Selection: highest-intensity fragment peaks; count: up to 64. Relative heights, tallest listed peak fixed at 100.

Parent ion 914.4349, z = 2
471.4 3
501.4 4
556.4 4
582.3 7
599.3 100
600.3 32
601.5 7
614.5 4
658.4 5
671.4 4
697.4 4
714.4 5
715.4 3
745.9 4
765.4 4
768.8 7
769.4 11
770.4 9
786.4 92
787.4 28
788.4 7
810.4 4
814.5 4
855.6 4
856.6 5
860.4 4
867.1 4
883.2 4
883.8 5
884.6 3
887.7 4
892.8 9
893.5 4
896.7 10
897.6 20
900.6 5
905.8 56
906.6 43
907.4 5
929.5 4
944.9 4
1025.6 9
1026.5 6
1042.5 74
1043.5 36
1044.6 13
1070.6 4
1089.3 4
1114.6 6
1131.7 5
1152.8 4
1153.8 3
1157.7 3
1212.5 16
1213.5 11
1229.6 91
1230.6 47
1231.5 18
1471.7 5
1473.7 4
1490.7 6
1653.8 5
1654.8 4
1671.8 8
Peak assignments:
y_4+: 599.3
y_5+ +D: 714.4
y_8+ +NTL: 1042.5
y_9+ +D: 1157.7
y_12+ +NLS: 1471.7
y_14+ +AE: 1671.8
b_6+: 671.4
b_7+ +D: 786.4
b_8+ +N: 900.6
b_10+ +TL: 1114.6
b_11+ +D: 1229.6
y_4-NH3+: 582.3
y_5-NH3+: 697.4
y_6-NH3+: 810.4
y_8-NH3+: 1025.6
b_7-NH3+: 769.4
b_11-NH3+: 1212.5
a_5+: 556.4
parent-H2O++: 905.8
y_4+ isotope: 600.3
b_7+ isotope: 787.4
y_8-NH3+ isotope: 1026.5
y_8+ isotope: 1043.5
b_11-NH3+ isotope: 1213.5
b_11+ isotope: 1230.6
Potential peptides:
1. RAENLSDNTLDNYFR [98%]
Modifications: none
Formula: C77H118N24O28
Error: +0.3 ppm
Matched intensity: 72%

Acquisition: Species listed for the study: Bathymodiolus thermophilus and Bathymodiolus azoricus. Recorded for this sample: material: gill tissue. Cleaved with trypsin. Expect fragment mass errors of up to 0.5 m/z.